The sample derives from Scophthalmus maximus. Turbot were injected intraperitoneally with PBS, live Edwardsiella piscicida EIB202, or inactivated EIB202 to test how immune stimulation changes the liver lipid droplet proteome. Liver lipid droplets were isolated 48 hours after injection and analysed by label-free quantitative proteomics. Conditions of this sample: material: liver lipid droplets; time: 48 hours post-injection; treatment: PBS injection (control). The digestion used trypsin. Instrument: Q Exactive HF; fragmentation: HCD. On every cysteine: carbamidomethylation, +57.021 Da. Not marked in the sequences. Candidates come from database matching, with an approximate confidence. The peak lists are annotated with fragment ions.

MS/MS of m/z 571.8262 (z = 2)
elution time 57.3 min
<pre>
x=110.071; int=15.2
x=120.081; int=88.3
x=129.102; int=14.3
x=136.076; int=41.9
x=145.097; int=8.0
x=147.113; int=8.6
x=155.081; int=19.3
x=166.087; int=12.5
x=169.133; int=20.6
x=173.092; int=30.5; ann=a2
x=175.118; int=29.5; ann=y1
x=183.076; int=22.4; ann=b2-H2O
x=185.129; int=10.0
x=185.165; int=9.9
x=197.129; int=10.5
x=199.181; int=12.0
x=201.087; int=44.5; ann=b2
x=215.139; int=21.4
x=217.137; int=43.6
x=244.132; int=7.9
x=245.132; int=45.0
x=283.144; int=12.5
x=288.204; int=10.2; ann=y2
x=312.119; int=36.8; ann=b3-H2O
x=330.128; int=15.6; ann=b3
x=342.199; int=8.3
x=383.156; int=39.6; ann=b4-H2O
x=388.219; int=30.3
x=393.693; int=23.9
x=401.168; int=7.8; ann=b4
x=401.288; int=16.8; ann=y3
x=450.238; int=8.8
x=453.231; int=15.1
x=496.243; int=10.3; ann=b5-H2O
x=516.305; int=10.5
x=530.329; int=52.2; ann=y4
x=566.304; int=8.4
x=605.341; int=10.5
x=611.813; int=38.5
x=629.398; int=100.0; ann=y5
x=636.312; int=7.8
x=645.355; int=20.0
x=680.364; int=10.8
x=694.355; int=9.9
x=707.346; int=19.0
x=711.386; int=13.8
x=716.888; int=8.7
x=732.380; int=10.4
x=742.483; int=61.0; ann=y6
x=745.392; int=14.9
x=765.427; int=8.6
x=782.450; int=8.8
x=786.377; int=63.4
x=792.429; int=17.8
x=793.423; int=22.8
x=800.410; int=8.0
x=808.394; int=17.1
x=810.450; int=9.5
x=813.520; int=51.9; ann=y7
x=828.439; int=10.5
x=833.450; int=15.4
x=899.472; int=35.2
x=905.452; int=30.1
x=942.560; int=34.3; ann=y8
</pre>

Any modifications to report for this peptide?
No modification to report.

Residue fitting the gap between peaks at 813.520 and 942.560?
Observed 129.040, residue mass 129.043, matched to glutamate (E).

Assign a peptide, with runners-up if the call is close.
EAEALVELLR
Estimated confidence: high

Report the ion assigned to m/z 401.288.
The signal at m/z 401.288 is annotated y3: the last 3 residues (LLR), charge 1+.